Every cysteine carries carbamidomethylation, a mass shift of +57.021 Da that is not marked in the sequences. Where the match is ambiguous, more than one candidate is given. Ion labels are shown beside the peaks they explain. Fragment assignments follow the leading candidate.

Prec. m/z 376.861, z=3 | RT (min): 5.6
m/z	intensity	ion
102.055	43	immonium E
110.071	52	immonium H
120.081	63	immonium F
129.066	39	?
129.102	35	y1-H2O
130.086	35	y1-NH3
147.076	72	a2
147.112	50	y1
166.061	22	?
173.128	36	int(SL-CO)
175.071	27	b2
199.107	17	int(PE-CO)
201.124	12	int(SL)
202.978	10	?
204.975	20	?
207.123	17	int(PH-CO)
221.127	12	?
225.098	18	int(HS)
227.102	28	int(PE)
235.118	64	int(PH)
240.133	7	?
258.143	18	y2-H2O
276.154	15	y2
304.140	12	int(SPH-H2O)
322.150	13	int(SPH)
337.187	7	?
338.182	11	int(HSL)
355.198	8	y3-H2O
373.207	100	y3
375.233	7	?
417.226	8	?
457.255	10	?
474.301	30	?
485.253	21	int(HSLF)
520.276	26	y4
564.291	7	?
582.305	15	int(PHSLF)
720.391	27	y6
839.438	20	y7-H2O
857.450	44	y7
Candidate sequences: {"SSPHSLFPEK": 0.99}
PTMs: none; Formula: C51H77N13O16; Backbone bonds with an ion: 7 of 9; Order not shown by the fragments: S5-L6

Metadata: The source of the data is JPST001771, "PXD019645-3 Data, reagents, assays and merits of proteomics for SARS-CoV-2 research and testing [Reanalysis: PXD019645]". Sample conditions: material: cells. Digestion of the proteins employed trypsin. Measurements were performed with Orbitrap Fusion Lumos as the instrument.